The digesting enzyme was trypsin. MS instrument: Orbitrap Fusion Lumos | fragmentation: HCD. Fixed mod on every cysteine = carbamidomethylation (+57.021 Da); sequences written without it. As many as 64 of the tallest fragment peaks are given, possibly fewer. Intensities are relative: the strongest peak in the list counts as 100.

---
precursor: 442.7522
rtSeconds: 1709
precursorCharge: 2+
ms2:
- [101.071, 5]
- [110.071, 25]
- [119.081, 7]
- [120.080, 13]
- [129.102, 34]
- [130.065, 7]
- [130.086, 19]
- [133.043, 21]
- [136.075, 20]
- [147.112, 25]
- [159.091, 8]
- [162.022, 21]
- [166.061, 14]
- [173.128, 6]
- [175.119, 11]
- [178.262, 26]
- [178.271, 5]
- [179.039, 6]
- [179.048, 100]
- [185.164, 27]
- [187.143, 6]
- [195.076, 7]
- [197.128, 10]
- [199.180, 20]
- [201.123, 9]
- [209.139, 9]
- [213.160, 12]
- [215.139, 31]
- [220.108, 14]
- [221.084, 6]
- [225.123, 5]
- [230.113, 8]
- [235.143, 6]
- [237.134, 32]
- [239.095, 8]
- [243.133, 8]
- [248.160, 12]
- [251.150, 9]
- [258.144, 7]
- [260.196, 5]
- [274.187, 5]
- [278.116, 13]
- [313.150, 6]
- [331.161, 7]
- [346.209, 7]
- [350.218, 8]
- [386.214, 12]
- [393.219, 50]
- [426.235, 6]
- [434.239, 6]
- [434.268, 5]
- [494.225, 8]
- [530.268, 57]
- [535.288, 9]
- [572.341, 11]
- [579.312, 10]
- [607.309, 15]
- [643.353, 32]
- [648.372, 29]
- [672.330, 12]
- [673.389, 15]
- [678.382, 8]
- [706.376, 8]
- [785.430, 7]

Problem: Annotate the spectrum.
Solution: y1 147.112, y2 248.160, y3 434.239, y4 535.288, y5 648.372, y6 785.430, y6++ 393.219, b2 237.134, b3 350.218, y1-H2O 129.102, y1-NH3 130.086, a2 209.139, H immonium 110.071, W immonium 159.091

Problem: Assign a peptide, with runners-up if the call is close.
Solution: VHLTWTK
Assignment confidence: 0.99